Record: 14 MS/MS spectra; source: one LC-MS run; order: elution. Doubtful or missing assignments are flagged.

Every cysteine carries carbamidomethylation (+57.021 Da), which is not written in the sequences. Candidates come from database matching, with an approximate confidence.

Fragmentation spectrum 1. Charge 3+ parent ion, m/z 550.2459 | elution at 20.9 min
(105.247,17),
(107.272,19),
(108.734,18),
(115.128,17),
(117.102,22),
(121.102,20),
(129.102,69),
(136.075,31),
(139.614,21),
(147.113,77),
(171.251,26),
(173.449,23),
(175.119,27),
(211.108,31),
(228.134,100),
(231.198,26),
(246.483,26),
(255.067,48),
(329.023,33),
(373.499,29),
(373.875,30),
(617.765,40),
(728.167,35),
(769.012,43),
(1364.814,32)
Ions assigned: no ion series assigned
Assignment: none found

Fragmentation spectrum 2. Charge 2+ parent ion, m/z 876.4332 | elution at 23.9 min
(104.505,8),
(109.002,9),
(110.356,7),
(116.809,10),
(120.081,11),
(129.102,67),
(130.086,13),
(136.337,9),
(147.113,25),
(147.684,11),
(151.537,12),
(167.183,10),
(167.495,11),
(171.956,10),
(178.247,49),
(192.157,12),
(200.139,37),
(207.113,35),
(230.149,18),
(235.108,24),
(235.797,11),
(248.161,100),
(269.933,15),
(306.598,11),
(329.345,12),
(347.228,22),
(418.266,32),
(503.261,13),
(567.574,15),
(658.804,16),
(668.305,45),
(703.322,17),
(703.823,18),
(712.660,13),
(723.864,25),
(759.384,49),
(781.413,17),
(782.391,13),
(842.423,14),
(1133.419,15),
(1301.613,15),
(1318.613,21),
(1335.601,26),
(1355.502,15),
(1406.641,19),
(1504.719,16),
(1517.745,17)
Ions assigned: no ion series assigned
Assignment: no peptide assigned

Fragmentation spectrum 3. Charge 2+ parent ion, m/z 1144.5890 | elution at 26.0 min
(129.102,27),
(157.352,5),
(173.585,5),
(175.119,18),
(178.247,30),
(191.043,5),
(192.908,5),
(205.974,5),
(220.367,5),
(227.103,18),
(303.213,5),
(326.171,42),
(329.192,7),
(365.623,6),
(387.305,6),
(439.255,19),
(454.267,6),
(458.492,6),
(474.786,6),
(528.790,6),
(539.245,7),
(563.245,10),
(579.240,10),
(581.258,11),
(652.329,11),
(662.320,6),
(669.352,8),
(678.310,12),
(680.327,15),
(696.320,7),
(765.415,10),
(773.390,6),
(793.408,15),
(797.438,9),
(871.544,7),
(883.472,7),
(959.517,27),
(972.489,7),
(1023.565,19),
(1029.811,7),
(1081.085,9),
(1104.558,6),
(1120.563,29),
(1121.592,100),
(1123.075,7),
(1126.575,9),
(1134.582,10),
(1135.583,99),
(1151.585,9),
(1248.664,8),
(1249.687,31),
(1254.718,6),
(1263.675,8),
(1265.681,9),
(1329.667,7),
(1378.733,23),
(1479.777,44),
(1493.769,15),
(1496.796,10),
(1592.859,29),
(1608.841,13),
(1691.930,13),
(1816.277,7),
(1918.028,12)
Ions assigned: no ion series assigned
Assignment: no reliable match

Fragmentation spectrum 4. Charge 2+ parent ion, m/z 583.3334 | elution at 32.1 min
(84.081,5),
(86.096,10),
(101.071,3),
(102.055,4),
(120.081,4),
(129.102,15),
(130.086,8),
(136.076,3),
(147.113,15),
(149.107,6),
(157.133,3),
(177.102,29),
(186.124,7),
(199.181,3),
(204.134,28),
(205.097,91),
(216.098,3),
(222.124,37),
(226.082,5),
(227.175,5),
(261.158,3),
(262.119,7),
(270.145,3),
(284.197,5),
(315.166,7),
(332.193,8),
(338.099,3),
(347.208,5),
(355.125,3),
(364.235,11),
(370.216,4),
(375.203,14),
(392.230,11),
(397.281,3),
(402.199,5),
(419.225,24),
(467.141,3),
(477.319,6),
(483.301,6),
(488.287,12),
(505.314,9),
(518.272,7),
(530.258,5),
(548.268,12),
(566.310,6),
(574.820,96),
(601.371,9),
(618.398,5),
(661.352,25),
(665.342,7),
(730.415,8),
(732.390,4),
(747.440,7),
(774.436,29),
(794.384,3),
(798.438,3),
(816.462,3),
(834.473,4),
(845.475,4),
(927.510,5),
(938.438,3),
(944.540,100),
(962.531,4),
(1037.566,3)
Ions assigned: no ion series assigned
Assignment: unidentified

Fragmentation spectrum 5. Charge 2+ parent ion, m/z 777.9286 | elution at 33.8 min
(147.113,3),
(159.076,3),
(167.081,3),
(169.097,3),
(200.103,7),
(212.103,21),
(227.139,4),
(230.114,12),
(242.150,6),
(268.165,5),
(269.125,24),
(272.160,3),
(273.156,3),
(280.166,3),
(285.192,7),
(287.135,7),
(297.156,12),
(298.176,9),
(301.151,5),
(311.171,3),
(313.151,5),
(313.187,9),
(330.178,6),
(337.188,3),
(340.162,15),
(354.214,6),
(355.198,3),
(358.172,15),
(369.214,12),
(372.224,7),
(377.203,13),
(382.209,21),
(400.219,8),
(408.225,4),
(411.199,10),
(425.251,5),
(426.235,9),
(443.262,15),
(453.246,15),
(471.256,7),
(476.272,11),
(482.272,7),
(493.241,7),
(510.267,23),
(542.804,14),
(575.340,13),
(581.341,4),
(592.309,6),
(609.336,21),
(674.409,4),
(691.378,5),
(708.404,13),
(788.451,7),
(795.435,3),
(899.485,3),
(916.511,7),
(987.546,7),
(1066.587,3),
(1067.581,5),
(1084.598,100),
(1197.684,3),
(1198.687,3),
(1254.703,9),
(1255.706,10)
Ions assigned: no ion series assigned
Assignment: unknown

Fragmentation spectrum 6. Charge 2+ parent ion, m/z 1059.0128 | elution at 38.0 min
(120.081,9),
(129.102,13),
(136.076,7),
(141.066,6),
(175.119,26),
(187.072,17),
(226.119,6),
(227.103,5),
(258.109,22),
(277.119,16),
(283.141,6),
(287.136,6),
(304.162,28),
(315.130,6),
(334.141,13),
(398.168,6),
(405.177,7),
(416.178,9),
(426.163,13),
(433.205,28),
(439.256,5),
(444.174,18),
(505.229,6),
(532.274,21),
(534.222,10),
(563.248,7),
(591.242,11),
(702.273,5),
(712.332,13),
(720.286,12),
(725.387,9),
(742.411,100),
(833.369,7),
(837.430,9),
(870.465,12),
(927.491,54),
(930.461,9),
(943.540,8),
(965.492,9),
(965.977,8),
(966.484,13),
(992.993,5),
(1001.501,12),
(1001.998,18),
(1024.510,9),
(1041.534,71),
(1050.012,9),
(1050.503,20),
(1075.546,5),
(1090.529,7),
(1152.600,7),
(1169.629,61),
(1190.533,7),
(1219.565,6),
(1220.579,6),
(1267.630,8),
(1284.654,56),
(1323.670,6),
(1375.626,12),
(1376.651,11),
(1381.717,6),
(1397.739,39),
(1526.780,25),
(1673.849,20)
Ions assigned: no ion series assigned
Assignment: no confident match

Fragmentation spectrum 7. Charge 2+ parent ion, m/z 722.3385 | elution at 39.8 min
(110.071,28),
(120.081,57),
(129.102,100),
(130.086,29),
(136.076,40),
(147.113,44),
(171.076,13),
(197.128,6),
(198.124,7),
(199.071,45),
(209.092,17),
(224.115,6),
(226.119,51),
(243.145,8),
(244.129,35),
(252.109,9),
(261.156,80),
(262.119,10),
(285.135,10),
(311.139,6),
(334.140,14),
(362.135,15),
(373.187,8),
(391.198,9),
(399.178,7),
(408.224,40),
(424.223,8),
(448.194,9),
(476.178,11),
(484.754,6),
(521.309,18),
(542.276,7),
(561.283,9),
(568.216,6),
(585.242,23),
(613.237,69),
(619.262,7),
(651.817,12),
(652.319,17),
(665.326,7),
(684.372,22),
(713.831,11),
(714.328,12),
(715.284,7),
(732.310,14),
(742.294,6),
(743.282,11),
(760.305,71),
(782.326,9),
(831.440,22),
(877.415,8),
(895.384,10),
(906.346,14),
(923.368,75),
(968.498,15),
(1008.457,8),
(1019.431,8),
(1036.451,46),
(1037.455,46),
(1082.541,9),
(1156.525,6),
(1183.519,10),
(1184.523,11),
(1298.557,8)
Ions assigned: no ion series assigned
Assignment: unknown

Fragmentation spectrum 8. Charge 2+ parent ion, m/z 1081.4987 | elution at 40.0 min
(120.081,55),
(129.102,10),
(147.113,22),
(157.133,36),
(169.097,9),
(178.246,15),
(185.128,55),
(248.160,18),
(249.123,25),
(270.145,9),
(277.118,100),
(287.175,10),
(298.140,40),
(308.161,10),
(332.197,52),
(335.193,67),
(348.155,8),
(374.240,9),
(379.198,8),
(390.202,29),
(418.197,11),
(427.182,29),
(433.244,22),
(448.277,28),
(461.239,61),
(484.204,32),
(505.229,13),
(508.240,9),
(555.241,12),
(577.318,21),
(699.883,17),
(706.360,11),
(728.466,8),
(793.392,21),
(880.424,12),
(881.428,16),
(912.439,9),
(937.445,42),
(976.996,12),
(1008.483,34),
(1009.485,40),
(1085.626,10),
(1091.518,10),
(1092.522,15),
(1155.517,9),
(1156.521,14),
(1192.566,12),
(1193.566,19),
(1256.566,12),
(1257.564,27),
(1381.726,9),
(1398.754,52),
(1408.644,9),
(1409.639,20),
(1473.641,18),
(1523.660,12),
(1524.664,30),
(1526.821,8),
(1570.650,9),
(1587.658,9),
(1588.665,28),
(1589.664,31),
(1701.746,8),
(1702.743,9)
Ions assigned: no ion series assigned
Assignment: unassigned
Part of the spectrum fits: AIFEIDSETM(ox)AGSSEEISTK [z=2] - y1 147.113, b2 185.128, y2 248.160, b3 332.197, y3 335.193, y4 448.277, b4 461.239, y5 577.318, y6 706.360, y7 793.392, y8 880.424, y9 937.445, y10 1008.483, y11 1155.517, y12 1256.566

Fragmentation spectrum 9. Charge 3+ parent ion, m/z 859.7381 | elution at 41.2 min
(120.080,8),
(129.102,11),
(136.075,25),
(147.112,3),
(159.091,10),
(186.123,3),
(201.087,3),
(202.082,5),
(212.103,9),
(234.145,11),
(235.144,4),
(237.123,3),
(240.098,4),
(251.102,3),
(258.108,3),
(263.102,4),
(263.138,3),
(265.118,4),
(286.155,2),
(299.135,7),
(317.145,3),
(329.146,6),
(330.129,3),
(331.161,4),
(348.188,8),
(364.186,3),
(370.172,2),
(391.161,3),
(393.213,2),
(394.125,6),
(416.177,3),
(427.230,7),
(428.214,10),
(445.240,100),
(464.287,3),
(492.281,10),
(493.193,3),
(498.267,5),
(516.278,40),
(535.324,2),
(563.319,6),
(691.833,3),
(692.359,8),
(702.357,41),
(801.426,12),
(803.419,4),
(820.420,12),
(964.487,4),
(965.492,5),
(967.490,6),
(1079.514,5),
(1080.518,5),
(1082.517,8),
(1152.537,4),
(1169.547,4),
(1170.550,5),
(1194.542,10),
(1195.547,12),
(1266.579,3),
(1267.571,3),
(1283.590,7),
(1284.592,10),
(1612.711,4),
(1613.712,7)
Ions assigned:
| m/z | ion |
|---|---|
| 147.112 | y1 +K |
| 234.145 | y2 +S |
| 348.188 | y3 +N |
| 445.240 | y4 +P |
| 516.278 | y5 +A |
| 702.357 | y6 +W |
| 801.426 | y7 +V |
| 964.487 | y8 +Y |
| 1079.514 | y9 +D |
| 1194.542 | y10 +D |
| 393.213 | b3 +KTY |
| 492.281 | b4 +V |
| 563.319 | b5 +A |
| 692.359 | b6 +E |
| 820.420 | b7 +Q |
| 967.490 | b8 +F |
| 1082.517 | b9 +D |
| 1169.547 | b10 +S |
| 1283.590 | b11 +N |
| 691.833 | b12^2 +V |
| 1612.711 | b14 +DD |
| 129.102 | y1-18 |
| 331.161 | y3-17 |
| 427.230 | y4-18 |
| 428.214 | y4-17 |
| 498.267 | y5-18 |
| 464.287 | a4 |
| 535.324 | a5 |
| 201.087 | internal-AE |
| 202.082 | internal-SN |
| 212.103 | internal-PN |
| 235.144 | internal-YV-28 |
| 237.123 | internal-TY-28 |
| 240.098 | internal-EQ-18 |
| 258.108 | internal-EQ |
| 263.102 | internal-FD |
| 263.138 | internal-YV |
| 265.118 | internal-TY |
| 286.155 | internal-VW |
| 299.135 | internal-PNS |
| 329.146 | internal-AEQ |
| 330.129 | internal-VDD |
| 364.186 | internal-TYV |
| 370.172 | internal-APNS |
| 391.161 | internal-QFD |
| 394.125 | internal-DDY |
| 416.177 | internal-DSNV |
| 493.193 | internal-VDDY |
| 120.080 | F immonium |
| 136.075 | Y immonium |
| 159.091 | W immonium |
| 965.492 | y8 M+1 |
| 1080.518 | y9 M+1 |
| 1170.550 | b10 M+1 |
| 1195.547 | y10 M+1 |
| 1284.592 | b11 M+1 |
| 1613.712 | b14 M+1 |
Assignment: KTYVAEQFDSNVDDYVWAPNSK with an M+1 precursor
Certainty: 90%
Elemental formula: C116H166N28O39 | Bonds covered: 19 of 21

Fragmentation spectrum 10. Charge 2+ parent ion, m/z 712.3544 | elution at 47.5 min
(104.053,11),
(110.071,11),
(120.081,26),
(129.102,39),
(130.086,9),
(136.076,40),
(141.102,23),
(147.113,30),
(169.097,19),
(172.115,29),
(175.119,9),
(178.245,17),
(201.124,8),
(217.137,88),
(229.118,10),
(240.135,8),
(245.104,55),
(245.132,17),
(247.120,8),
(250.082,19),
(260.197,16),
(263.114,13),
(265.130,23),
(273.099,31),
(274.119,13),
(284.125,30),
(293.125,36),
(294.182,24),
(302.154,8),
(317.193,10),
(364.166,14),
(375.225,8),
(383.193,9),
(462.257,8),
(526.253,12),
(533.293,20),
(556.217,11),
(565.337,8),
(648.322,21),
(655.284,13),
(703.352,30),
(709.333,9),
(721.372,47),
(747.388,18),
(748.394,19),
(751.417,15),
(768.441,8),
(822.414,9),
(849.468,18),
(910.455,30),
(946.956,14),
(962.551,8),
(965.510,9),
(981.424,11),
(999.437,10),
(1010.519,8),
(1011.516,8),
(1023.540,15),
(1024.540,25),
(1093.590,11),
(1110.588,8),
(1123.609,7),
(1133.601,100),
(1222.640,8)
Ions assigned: no ion series assigned
Assignment: no reliable match

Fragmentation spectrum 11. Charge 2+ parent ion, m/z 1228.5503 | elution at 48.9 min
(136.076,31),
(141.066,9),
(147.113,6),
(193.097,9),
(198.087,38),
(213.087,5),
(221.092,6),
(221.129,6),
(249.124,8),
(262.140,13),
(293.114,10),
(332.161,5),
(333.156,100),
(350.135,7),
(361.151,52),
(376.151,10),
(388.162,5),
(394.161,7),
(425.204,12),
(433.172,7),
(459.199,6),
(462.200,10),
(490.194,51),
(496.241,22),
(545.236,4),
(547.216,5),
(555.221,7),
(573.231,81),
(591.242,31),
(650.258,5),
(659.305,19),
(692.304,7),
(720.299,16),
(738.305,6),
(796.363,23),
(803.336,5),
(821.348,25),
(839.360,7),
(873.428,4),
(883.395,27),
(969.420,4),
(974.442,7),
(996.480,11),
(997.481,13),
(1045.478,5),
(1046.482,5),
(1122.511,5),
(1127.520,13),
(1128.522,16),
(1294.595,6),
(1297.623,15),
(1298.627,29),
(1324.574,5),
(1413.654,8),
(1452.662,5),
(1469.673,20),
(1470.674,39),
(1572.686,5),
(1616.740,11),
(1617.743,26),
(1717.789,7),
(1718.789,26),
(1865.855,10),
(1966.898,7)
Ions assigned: no ion series assigned
Assignment: unknown

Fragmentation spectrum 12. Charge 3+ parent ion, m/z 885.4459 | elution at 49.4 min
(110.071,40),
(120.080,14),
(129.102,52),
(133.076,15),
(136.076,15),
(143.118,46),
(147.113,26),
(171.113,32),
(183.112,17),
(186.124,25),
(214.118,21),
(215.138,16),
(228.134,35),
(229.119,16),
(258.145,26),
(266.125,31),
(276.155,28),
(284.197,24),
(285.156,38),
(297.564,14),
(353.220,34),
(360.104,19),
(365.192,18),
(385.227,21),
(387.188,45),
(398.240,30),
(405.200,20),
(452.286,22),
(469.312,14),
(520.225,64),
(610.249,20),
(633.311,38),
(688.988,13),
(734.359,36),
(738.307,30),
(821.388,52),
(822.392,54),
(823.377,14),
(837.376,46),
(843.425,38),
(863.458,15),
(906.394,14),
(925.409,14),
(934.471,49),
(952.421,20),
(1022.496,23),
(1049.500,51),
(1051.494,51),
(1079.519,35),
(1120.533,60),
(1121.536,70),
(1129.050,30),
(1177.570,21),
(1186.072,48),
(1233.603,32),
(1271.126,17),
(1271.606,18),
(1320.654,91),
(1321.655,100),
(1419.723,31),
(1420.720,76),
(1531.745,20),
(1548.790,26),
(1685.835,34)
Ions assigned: no ion series assigned
Assignment: none found

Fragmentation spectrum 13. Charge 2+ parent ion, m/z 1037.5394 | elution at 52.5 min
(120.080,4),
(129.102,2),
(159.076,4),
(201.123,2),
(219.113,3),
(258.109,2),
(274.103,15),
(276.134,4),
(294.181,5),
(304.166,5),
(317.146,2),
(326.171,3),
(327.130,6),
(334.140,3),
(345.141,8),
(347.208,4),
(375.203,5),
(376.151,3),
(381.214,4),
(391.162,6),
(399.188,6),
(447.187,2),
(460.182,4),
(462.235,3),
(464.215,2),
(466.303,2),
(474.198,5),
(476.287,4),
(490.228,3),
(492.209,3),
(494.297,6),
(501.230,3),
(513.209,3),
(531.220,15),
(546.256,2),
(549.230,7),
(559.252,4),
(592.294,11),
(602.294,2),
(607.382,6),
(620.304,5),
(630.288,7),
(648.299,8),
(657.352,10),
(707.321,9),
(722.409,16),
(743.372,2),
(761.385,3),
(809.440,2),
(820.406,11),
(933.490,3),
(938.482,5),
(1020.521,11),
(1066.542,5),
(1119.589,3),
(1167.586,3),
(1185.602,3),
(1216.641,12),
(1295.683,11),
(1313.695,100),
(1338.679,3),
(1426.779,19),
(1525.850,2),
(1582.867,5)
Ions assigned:
| m/z | ion |
|---|---|
| 1119.589 | y10 |
| 1216.641 | y11 +P |
| 1313.695 | y12 +P |
| 657.352 | y12^2 |
| 1426.779 | y13 +L |
| 1525.850 | y14 +V |
| 258.109 | b3 +EAG |
| 549.230 | b5 +YQ |
| 648.299 | b6 +V |
| 761.385 | b7 +L |
| 129.102 | y1-18 |
| 1295.683 | y12-18 |
| 531.220 | b5-18 |
| 630.288 | b6-18 |
| 743.372 | b7-18 |
| 620.304 | a6 |
Assignment: EAGYQVLPPSRSYSPPPTK
Certainty: 65%

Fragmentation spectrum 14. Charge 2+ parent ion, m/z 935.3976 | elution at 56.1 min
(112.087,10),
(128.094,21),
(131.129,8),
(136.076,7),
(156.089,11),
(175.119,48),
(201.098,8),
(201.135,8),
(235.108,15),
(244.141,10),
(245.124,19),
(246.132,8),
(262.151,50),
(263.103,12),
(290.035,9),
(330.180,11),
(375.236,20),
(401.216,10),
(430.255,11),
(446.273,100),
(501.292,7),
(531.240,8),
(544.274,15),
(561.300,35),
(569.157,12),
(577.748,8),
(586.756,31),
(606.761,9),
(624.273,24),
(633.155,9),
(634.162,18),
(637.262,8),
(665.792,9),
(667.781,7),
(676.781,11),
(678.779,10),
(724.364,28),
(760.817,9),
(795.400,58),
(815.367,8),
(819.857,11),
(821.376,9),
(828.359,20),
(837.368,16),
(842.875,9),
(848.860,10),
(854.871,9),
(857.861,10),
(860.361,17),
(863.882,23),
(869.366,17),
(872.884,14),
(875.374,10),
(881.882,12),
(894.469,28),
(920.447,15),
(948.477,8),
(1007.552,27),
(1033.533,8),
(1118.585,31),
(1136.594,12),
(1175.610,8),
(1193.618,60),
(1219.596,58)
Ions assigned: no ion series assigned
Assignment: no peptide assigned

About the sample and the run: This one is from Prevotella intermedia ATCC 25611 = DSM 20706. Digestion enzyme: trypsin. Acquisition was done on Orbitrap Fusion Lumos.